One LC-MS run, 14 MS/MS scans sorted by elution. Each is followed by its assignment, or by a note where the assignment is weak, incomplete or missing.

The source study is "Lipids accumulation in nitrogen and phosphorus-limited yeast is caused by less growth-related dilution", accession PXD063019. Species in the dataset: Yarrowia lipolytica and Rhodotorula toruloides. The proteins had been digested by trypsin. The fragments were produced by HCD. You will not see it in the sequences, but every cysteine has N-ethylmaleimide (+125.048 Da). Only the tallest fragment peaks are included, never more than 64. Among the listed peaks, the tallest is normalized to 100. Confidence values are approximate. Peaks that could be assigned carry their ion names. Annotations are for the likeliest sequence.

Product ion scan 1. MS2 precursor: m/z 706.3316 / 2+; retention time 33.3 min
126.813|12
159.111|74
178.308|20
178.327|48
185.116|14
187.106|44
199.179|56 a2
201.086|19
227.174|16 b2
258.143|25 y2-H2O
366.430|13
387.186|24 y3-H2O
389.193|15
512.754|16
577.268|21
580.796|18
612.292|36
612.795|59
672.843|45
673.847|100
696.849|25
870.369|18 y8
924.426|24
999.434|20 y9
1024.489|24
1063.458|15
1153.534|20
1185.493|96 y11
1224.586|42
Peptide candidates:
#1 IIGEESYSAGEEK (prob. 90%)
Formula: C60H94N14O25
Precursor neutral mass: 1410.649 Da

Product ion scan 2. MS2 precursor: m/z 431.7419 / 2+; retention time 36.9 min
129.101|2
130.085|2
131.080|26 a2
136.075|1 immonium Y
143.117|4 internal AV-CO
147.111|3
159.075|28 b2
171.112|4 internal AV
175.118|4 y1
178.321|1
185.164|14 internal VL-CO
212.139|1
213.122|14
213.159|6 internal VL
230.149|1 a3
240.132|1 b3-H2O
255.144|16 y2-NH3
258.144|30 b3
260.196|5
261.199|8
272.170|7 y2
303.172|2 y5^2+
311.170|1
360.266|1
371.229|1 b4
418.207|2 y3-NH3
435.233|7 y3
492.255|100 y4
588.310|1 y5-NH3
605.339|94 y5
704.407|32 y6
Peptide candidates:
#1 SAVLGYPR (prob. 99%)
Formula: C39H63N11O11
Precursor neutral mass: 861.469 Da

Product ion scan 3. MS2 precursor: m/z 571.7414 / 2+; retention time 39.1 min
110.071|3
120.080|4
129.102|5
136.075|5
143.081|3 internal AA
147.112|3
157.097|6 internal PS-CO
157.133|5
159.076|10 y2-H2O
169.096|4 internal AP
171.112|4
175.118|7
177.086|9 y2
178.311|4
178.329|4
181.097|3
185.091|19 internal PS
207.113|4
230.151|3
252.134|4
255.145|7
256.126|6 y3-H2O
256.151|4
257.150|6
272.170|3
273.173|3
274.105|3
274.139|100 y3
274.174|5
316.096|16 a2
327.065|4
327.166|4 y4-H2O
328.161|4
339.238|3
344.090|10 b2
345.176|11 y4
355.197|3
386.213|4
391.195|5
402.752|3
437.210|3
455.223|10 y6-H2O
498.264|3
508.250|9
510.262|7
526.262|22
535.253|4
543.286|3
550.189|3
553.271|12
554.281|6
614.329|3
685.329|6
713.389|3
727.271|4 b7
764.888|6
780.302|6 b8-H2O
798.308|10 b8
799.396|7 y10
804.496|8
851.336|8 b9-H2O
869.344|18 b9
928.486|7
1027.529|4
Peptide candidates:
#1 DCPTAGGAAPSA (prob. 90%)
Formula: C46H71N13O19S
Precursor neutral mass: 1141.468 Da

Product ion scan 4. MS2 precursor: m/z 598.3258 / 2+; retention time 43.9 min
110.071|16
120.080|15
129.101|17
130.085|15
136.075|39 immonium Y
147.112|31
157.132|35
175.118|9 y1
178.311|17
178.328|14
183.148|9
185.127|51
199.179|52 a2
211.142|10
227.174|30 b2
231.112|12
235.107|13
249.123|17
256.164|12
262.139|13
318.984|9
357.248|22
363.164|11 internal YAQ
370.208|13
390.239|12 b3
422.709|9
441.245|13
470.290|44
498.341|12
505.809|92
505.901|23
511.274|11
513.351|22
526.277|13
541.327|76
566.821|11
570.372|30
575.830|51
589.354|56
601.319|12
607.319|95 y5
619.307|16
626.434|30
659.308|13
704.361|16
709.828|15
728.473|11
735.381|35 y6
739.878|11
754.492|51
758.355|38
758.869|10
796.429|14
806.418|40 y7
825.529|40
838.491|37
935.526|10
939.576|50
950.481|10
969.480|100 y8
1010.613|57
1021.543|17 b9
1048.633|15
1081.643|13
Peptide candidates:
#1 LLYAQPYATR (prob. 98%)
Formula: C56H86N14O15
Precursor neutral mass: 1194.637 Da

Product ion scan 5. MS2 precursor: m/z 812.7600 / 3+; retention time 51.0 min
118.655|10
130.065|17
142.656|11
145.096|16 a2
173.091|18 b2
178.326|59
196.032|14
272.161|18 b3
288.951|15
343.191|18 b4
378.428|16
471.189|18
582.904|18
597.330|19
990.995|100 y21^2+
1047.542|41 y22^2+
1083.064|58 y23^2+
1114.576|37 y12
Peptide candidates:
#1 TAVALGLVNSTHASPSASSPTTAAPK (prob. 60%)
Precursor neutral mass: 2435.258 Da

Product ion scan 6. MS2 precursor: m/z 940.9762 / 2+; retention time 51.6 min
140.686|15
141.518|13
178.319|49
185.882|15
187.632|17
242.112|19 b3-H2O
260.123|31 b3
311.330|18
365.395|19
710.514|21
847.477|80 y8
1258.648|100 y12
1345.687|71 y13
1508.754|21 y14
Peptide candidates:
#1 TSALYSPADQPPNGPPIR (prob. 90%)
Formula: C83H129N23O27
Precursor neutral mass: 1879.938 Da

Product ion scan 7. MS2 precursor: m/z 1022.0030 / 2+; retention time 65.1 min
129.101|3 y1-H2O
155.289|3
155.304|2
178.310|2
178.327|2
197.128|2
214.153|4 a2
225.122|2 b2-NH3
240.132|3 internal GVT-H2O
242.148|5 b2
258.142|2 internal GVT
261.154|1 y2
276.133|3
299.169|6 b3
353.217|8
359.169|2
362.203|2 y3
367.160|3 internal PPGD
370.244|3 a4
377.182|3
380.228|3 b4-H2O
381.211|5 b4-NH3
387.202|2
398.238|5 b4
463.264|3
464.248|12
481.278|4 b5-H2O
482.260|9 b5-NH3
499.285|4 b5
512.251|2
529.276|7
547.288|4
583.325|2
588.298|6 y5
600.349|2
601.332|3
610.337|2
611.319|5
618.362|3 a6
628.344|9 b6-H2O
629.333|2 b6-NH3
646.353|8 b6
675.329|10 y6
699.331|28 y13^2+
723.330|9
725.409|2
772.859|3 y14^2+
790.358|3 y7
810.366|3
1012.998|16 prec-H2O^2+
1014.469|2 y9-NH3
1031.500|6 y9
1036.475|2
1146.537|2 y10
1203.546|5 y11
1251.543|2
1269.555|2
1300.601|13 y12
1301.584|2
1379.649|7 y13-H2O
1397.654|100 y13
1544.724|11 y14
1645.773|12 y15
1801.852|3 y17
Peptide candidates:
#1 QLGVTFPPGDQLDSPETNK (prob. 99%)
Formula: C89H139N23O32
Precursor neutral mass: 2041.991 Da

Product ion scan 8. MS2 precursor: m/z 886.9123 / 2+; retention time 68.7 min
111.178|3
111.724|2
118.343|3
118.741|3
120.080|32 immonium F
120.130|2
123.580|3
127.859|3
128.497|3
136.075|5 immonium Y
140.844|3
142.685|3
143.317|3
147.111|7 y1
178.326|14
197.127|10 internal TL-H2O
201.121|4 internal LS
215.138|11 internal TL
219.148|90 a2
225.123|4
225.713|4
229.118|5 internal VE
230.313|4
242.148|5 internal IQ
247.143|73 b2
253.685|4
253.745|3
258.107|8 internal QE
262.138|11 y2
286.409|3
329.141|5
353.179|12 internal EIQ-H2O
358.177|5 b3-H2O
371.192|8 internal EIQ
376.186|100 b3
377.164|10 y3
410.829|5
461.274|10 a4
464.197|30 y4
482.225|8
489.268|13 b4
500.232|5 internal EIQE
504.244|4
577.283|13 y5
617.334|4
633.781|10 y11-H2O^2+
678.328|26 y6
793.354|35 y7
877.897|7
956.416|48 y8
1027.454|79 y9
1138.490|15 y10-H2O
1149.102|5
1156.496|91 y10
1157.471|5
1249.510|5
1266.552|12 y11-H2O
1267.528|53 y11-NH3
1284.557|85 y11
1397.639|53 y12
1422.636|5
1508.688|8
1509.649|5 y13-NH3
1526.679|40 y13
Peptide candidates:
#1 FVEIQEAYDTLSDDK (prob. 99%)
Formula: C78H117N17O30
Precursor neutral mass: 1771.810 Da

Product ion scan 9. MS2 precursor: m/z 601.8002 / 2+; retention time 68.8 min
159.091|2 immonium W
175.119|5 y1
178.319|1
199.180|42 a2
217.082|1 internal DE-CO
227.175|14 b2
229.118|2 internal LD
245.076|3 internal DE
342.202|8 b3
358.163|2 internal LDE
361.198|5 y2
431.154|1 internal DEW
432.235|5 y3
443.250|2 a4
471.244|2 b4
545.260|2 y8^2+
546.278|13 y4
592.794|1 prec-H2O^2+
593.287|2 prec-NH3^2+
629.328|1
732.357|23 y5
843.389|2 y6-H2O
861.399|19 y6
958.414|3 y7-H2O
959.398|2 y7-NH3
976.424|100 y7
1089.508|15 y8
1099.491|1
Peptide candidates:
#1 LLDEWNAWR (prob. 99%)
Formula: C56H79N15O15
Precursor neutral mass: 1201.586 Da

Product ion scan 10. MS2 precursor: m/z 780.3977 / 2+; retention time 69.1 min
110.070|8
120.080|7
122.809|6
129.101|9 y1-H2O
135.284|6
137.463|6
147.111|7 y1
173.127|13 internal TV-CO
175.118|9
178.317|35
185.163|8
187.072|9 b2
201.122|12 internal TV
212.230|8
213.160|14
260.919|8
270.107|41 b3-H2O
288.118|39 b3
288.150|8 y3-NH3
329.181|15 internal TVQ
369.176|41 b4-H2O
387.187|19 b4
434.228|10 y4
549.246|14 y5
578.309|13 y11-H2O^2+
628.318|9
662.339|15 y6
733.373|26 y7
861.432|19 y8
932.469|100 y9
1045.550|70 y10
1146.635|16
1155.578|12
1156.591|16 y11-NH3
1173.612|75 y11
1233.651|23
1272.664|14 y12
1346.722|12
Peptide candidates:
#1 DATVQIAQALDEASK (prob. 99%)
Formula: C65H110N18O26
Precursor neutral mass: 1558.781 Da

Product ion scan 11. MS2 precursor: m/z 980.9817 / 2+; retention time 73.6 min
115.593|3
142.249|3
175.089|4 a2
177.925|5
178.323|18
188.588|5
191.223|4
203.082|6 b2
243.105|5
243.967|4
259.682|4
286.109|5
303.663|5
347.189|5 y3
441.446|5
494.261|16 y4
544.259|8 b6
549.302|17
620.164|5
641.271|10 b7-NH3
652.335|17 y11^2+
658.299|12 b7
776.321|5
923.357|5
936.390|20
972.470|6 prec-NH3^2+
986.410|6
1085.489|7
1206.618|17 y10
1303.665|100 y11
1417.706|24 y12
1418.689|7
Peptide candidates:
#1 MAVGGQNPPSTWQLFAEK (prob. 90%)
Formula: C88H133N23O26S
Precursor neutral mass: 1959.949 Da

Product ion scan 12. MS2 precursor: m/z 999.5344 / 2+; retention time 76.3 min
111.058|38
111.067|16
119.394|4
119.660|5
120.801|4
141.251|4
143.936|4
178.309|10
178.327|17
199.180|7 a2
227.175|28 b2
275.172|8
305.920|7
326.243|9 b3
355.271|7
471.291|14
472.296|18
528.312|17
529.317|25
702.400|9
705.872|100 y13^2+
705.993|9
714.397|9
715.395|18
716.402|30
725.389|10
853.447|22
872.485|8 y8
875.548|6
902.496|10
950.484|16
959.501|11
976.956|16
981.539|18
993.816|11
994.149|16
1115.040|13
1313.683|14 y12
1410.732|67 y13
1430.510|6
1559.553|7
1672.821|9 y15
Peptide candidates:
#1 ILVFDPPETNAVASLQQR (prob. 90%)
Formula: C89H144N24O28
Precursor neutral mass: 1997.054 Da

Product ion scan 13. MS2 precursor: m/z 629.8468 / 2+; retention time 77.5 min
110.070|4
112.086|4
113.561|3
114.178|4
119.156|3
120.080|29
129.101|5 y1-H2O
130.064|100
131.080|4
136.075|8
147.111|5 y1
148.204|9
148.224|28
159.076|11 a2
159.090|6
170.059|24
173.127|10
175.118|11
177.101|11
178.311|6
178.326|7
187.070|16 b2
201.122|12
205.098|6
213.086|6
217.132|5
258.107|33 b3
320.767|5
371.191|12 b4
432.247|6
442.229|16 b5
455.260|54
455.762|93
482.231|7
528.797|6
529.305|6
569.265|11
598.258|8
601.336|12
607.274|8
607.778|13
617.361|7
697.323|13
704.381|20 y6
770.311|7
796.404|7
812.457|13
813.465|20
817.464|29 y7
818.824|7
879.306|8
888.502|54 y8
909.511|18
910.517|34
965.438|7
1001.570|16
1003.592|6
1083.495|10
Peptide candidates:
#1 DAALAISDELLK (prob. 99%)
Formula: C55H95N13O20
Precursor neutral mass: 1257.679 Da

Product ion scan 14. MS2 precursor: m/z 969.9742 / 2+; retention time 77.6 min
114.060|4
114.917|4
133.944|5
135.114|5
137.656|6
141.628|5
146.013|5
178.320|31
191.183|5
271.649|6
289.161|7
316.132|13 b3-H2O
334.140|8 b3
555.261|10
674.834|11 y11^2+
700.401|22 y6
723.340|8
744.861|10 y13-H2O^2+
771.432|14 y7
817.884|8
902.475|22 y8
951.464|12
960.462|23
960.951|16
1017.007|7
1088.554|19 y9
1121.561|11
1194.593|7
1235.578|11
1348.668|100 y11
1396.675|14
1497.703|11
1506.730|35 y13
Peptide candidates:
#1 TTMVGTPYWMAPEVVTR (prob. 90%)
Formula: C87H135N21O25S2
Precursor neutral mass: 1937.934 Da